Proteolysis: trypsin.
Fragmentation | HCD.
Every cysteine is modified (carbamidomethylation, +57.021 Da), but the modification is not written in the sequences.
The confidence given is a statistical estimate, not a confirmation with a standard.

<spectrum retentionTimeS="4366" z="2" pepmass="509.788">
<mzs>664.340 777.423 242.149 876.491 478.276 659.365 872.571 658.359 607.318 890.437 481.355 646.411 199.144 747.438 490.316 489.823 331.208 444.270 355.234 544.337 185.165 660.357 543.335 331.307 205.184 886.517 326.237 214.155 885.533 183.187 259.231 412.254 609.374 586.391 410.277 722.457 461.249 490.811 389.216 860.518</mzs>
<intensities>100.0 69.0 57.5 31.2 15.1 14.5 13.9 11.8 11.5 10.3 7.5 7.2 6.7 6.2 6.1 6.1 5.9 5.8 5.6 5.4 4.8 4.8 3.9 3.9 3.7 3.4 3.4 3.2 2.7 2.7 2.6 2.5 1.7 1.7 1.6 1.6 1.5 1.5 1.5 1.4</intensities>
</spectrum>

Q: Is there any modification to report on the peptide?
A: Yes, list carbamylation on the N-terminus.

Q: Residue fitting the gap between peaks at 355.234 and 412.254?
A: The difference is 57.020, which corresponds to glycine (G), residue mass 57.021.

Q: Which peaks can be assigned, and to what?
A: a2+ = 214.155 | b2+ = 242.149 | y3+ = 331.208 | b3+ = 355.234 | y7++ = 389.216 | b4+ = 412.254 | y4-NH3+ = 461.249 | y4+ = 478.276 | y5+ = 607.318 | y6+ = 664.340 | y7+ = 777.423 | y8+ = 876.491

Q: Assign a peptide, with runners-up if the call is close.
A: {"[Carbamyl]-VVLGEFGVR": "99%"}

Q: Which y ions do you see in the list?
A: y3, y4, y5, y6, y7 and y8.